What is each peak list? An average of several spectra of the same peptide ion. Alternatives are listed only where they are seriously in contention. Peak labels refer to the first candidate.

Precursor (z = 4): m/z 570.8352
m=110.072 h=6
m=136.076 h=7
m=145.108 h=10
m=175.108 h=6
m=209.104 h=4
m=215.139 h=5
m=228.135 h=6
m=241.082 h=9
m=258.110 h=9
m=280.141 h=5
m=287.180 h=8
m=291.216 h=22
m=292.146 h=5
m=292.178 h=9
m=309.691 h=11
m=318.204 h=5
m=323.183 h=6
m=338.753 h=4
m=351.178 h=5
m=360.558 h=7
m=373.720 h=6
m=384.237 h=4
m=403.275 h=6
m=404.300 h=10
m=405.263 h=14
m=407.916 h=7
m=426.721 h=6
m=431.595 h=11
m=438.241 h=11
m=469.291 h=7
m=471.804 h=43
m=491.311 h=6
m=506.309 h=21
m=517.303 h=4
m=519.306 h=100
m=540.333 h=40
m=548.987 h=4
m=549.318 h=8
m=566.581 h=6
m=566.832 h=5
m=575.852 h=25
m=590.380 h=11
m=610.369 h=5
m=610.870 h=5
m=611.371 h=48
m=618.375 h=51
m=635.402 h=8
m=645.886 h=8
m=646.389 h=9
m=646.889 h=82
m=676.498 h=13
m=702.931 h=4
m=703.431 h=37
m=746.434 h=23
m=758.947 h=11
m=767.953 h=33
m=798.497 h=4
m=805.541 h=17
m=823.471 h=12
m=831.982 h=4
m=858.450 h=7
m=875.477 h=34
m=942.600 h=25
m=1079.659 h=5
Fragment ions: 291.216 [y1 +K(itraq4)], 404.300 [y2 +L], 676.498 [y3 +K(itraq4)], 338.753 [y3++], 805.541 [y4 +E], 403.275 [y4++], 942.600 [y5 +H], 471.804 [y5++], 1079.659 [y6 +H], 540.333 [y6++], 360.558 [y6+++], 575.852 [y7++ +A], 384.237 [y7+++], 611.371 [y8++ +A], 407.916 [y8+++], 646.889 [y9++ +A], 431.595 [y9+++], 703.431 [y10++ +L], 469.291 [y10+++], 767.953 [y11++ +E], 831.982 [y12++ +Q], 292.178 [b1 +(itraq4)-F], 405.263 [b2 +L], 519.306 [b3 +N], 618.375 [b4 +V], 746.434 [b5 +Q], 875.477 [b6 +E], 758.947 [y11-H2O++], 823.471 [y12-NH3++], 858.450 [b6-NH3], 491.311 [a3], 590.380 [a4], 566.581 [precursor-NH3++++], 209.104 [internal AH], 228.135 [internal LN], 258.110 [internal QE], 280.141 [internal AAH], 351.178 [internal AAAH], 110.072 [Imm-H], 145.108 [whole tag], 566.832 [precursor-NH3++++ iso1]
First choice: (itraq4)-FLNVQELAAAHHEK(itraq4)LK(itraq4), almost certain, 99%
Matched intensity: 83%
Backbone bonds with an ion: 15 of 15
Order not fixed by the main ion series: none

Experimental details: Sampled organism(s): Plasmodium falciparum. Precursors were fragmented using HCD.